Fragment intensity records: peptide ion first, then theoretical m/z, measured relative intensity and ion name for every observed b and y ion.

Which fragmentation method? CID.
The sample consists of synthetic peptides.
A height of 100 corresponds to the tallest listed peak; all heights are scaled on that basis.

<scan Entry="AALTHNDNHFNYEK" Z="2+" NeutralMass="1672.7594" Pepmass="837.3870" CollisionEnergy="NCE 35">
<mz>256.166 276.155 357.213 362.175 439.219 476.220 487.726 494.272 533.733 553.262 561.260 590.755 608.315 618.281 659.284 700.330 709.808 723.342 764.334 766.350 801.868 951.432 974.444 1066.459 1121.512 1180.502 1235.555 1317.561 1398.619 1418.608 1527.661 1531.692</mz>
<intensity>1 4 4 1 11 7 2 10 1 23 3 3 13 19 44 54 55 32 100 34 8 33 21 21 26 45 16 21 14 9 4 1</intensity>
<annotation>"b3" "y2" "b4" "b7++" "y3" "y7++" "b9++" "b5" "y8++" "y4" "b10++" "y9++" "b6" "b11++" "y10++" "y5" "y11++" "b7" "b13++" "y12++" "y13++" "y7" "b9" "y8" "b10" "y9" "b11" "y10" "b12" "y11" "b13" "y12"</annotation>
</scan>

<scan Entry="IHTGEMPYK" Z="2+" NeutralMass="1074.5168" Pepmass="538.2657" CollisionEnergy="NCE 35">
<mz>205.113 251.150 310.176 334.160 335.155 352.198 407.229 409.219 413.194 465.213 481.724 667.312 669.302 724.333 766.355 825.381 929.419 962.440</mz>
<intensity>1 48 2 3 1 9 6 1 1 1 37 1 5 19 1 100 3 1</intensity>
<annotation>"b4++" "b2" "y2" "y5++" "b6++" "b3" "y3" "b4" "y7++" "b8++" "y8++" "y5" "b6" "y6" "b7" "y7" "b8" "y8"</annotation>
</scan>

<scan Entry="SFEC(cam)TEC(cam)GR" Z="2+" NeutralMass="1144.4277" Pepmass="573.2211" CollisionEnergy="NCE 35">
<mz>175.119 232.140 235.108 261.110 311.634 364.150 391.650 392.171 456.171 521.214 524.181 529.705 622.261 625.229 754.271 782.292 911.335 914.302 971.323 1058.403</mz>
<intensity>2 18 46 6 2 28 3 67 69 42 21 11 56 9 11 100 100 8 3 1</intensity>
<annotation>"y1" "y2" "b2" "y4++" "y5++" "b3" "y6++" "y3" "y7++" "y4" "b4" "y8++" "y5" "b5" "b6" "y6" "y7" "b7" "b8" "y8"</annotation>
</scan>

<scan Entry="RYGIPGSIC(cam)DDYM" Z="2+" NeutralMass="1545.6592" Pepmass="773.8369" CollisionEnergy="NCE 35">
<mz>313.122 320.172 366.195 377.193 428.149 490.277 502.753 543.176 560.266 587.330 617.780 644.352 699.311 703.206 731.383 816.290 844.468 903.322 960.344 1004.498 1057.396 1119.525 1170.481 1227.502 1234.552 1390.565 1397.615</mz>
<intensity>2 1 1 5 1 86 1 1 1 1 2 2 65 9 4 3 16 1 1 5 100 2 1 1 6 1 2</intensity>
<annotation>"y2" "b2" "b7++" "b3" "y3" "b4" "b9++" "y4" "b10++" "b5" "b11++" "b6" "b12++" "y5" "b7" "y6" "b8" "y7" "y8" "b9" "y9" "b10" "y10" "y11" "b11" "y12" "b12"</annotation>
</scan>

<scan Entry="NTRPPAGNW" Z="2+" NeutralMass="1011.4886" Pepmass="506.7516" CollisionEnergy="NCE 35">
<mz>205.097 216.098 319.140 319.174 347.685 372.199 376.162 399.206 404.707 449.730 469.252 544.251 566.305 637.342 641.304 694.363 797.405 808.406 898.453</mz>
<intensity>29 15 8 8 1 100 8 2 16 7 3 2 1 15 99 12 52 49 1</intensity>
<annotation>"y1" "b2" "y2" "b6++" "b7++" "b3" "y3" "y7++" "b8++" "y8++" "b4" "y5" "b5" "b6" "y6" "b7" "y7" "b8" "y8"</annotation>
</scan>

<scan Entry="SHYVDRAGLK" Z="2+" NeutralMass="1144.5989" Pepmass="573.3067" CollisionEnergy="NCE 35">
<mz>225.098 260.197 272.682 317.218 330.195 379.683 379.730 388.162 388.255 415.201 443.712 461.261 487.230 500.254 529.791 544.357 602.257 659.383 758.358 758.452 829.395 886.417 921.515 999.501 1058.574</mz>
<intensity>59 1 1 3 1 1 1 46 46 1 7 4 8 13 22 34 22 20 58 58 3 5 100 19 1</intensity>
<annotation>"b2" "y2" "y5++" "y3" "y6++" "b6++" "y7++" "b3" "y4" "b7++" "b8++" "y8++" "b4" "b9++" "y9++" "y5" "b5" "y6" "b6" "y7" "b7" "b8" "y8" "b9" "y9"</annotation>
</scan>

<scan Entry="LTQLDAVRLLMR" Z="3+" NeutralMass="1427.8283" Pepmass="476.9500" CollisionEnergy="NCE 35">
<mz>153.583 175.119 210.125 215.139 266.667 306.159 343.198 344.718 394.252 419.243 429.771 449.261 456.282 487.284 532.328 543.826 562.345 571.309 607.856 642.346 658.379 688.429 741.414 787.497 897.515 973.561 1010.599</mz>
<intensity>1 1 1 9 1 1 1 1 1 1 5 2 2 6 1 24 1 1 100 1 25 1 1 1 1 1 1</intensity>
<annotation>"y2++" "y1" "y3++" "b2" "y4++" "y2" "b3" "y5++" "y6++" "y3" "y7++" "b8++" "b4" "y8++" "y4" "y9++" "b10++" "b5" "y10++" "b6" "y11++" "y5" "b7" "y6" "b8" "y8" "b9"</annotation>
</scan>

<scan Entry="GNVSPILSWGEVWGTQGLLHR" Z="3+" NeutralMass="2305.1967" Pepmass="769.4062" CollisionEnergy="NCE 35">
<mz>271.140 298.187 312.178 358.172 362.217 412.741 425.262 441.251 455.225 534.291 538.346 568.309 583.825 595.367 676.857 681.393 723.426 813.413 824.474 869.955 881.495 926.497 954.504 975.023 1011.526 1066.550 1068.073 1140.568 1166.643 1239.637 1295.686 1425.716</mz>
<intensity>2 1 1 5 1 1 1 1 1 1 1 1 1 1 1 2 1 9 1 5 1 3 1 100 1 1 11 1 1 1 1 1</intensity>
<annotation>"b3" "y5++" "y2" "b4" "y6++" "y7++" "y3" "y8++" "b5" "y9++" "y4" "b6" "y10++" "y5" "y12++" "b7" "y6" "y14++" "y7" "y15++" "y8" "y16++" "b9" "y17++" "b10" "b20++" "y19++" "b11" "y10" "b12" "y11" "b13"</annotation>
</scan>

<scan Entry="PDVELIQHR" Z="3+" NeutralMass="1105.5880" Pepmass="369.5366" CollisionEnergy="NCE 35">
<mz>156.593 175.119 213.087 220.622 277.164 312.155 312.178 333.706 398.227 440.236 441.198 447.761 466.745 505.275 553.320 554.282 666.405 667.366 795.425 795.447</mz>
<intensity>3 10 14 5 11 41 41 22 8 100 41 51 3 50 12 75 5 8 3 3</intensity>
<annotation>"y2++" "y1" "b2" "y3++" "y4++" "b3" "y2" "y5++" "y6++" "y3" "b4" "y7++" "b8++" "y8++" "y4" "b5" "y5" "b6" "b7" "y6"</annotation>
</scan>

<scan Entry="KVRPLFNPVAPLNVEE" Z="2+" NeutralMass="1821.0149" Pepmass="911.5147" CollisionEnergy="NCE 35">
<mz>277.103 376.171 384.272 481.325 490.214 526.324 561.843 594.409 610.369 666.911 700.351 723.933 741.477 771.388 773.467 797.933 837.988 847.467 855.520 870.457 952.573 967.509 1051.641 1081.552 1122.678 1219.731 1228.621 1332.815 1341.705 1438.758 1446.858 1545.926 1594.859 1674.969 1693.927</mz>
<intensity>1 1 5 1 2 1 1 2 1 1 63 14 6 27 42 1 44 4 23 1 1 13 34 4 100 2 1 6 1 6 1 1 1 1 1</intensity>
<annotation>"y2" "y3" "b3" "b4" "y4" "b9++" "b10++" "b5" "b11++" "b12++" "y6" "b13++" "b6" "y7" "b14++" "y14++" "b15++" "y15++" "b7" "y8" "b8" "y9" "b9" "y10" "b10" "b11" "y11" "b12" "y12" "y13" "b13" "b14" "y14" "b15" "y15"</annotation>
</scan>

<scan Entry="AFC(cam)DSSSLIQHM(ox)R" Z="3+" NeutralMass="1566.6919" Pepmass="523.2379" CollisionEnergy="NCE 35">
<mz>175.119 219.113 230.110 294.140 322.154 350.682 379.143 407.224 450.740 459.213 494.170 494.256 537.772 581.202 587.272 595.285 623.780 668.234 675.300 697.297 700.356 748.835 755.266 813.440 868.351 900.472 981.435 987.504 1074.536 1109.493</mz>
<intensity>1 5 1 1 1 1 3 1 11 1 2 2 2 1 1 12 1 1 100 1 1 2 1 1 1 1 1 1 1 1</intensity>
<annotation>"y1" "b2" "y3++" "y4++" "y2" "y5++" "b3" "y6++" "y7++" "y3" "b4" "y8++" "y9++" "b5" "y4" "y10++" "b11++" "b6" "y11++" "b12++" "y5" "y12++" "b7" "y6" "b8" "y7" "b9" "y8" "y9" "b10"</annotation>
</scan>

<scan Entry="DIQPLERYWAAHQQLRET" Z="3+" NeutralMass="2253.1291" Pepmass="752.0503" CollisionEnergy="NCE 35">
<mz>229.118 249.108 357.177 405.209 454.230 456.238 491.757 508.264 518.293 527.275 567.314 601.304 620.315 636.822 646.352 672.341 696.356 701.847 740.870 774.410 779.897 804.900 844.419 852.457 868.929 900.961 911.469 925.471 949.487 982.506 1003.521 1013.516 1015.521 1053.544 1068.043 1201.600 1239.623 1272.637 1343.674 1480.733</mz>
<intensity>2 1 2 2 1 6 2 2 3 2 1 1 2 4 7 2 2 2 7 8 5 7 3 1 4 2 6 2 100 4 1 10 3 2 1 1 1 2 3 1</intensity>
<annotation>"b2" "y2" "b3" "y3" "b4" "y7++" "y8++" "b8++" "y4" "y9++" "b5" "b9++" "y10++" "b10++" "y5" "b11++" "b6" "y11++" "b12++" "y6" "y12++" "b13++" "y13++" "b7" "b14++" "y14++" "y7" "b15++" "y15++" "y8" "b16++" "y16++" "b8" "y9" "b17++" "b9" "y10" "b10" "b11" "b12"</annotation>
</scan>

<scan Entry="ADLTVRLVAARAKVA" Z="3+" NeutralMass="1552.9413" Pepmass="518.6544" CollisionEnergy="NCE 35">
<mz>159.113 187.071 189.123 300.155 308.200 317.218 328.690 343.719 385.232 388.255 393.253 401.203 434.766 449.795 470.285 500.271 505.803 527.846 544.357 577.380 583.854 615.394 619.372 627.904 656.373 683.420 684.446 686.431 732.954 741.959 769.457 785.499 868.525 898.583 939.562 1010.599 1166.700 1237.738</mz>
<intensity>1 5 3 3 1 1 2 2 4 3 2 5 5 2 5 23 2 5 2 21 13 6 8 71 6 66 100 26 20 37 7 3 2 1 1 1 1 1</intensity>
<annotation>"y3++" "b2" "y2" "b3" "y6++" "y3" "b6++" "y7++" "b7++" "y4" "y8++" "b4" "b8++" "y9++" "b9++" "b5" "b10++" "y10++" "y5" "y11++" "b11++" "y6" "b12++" "y12++" "b6" "b13++" "y13++" "y7" "b14++" "y14++" "b7" "y8" "b8" "y9" "b9" "b10" "b11" "b12"</annotation>
</scan>